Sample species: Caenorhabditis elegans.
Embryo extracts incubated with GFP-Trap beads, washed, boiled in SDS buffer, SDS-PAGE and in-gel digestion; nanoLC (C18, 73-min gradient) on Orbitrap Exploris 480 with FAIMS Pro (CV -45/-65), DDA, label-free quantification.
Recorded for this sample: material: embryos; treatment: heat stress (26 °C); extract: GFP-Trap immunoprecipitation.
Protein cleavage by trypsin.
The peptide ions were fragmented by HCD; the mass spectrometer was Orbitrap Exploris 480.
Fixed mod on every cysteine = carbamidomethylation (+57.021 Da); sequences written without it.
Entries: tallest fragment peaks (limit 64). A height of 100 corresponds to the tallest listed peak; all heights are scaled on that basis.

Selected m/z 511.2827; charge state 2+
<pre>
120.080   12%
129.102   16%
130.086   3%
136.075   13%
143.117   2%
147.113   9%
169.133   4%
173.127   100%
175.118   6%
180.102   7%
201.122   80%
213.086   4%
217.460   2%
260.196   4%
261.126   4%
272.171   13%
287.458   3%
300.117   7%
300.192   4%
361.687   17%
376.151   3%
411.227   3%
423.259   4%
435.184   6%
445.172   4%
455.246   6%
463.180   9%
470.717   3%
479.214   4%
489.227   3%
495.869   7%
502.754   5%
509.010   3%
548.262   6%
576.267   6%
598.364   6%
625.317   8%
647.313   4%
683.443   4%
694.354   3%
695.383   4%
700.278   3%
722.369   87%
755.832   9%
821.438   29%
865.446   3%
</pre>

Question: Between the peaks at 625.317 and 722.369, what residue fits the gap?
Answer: Taking the difference yields 97.052, in agreement with proline (P), residue mass 97.053.

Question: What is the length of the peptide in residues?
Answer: Its length is 9 residues.

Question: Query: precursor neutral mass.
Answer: 1020.551 Da, the result of (m/z minus 1.00728) times 2.

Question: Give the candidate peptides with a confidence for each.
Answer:
1. SIVPDSYLK (confidence 99%)

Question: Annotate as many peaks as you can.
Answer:
m/z 129.102: y_1-H2O
m/z 130.086: y_1-NH3
m/z 136.075: immonium Y
m/z 147.113: y_1
m/z 173.127: a_2
m/z 201.122: b_2
m/z 213.086: int(PD)
m/z 260.196: y_2
m/z 300.117: int(PDS)
m/z 300.192: b_3
m/z 361.687: y_6^2
m/z 411.227: y_7^2
m/z 423.259: y_3
m/z 463.180: int(PDSY)
m/z 479.214: int(DSYL)
m/z 576.267: int(PDSYL)
m/z 625.317: y_5
m/z 722.369: y_6
m/z 821.438: y_7

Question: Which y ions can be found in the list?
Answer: y1, y2, y3, y5, y6 and y7.

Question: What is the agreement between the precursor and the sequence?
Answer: m/z calculated: 511.2819. Resulting error: +1.6 ppm.

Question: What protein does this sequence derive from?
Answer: Serine/threonine-protein phosphatase 2A activator (CELE_Y71H2AM.20, Q9BL35), residues 216 to 224.

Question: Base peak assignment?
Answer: Assignment for m/z 173.127: a_2, i.e. the first 2 residues (SI), charge 1+, minus CO.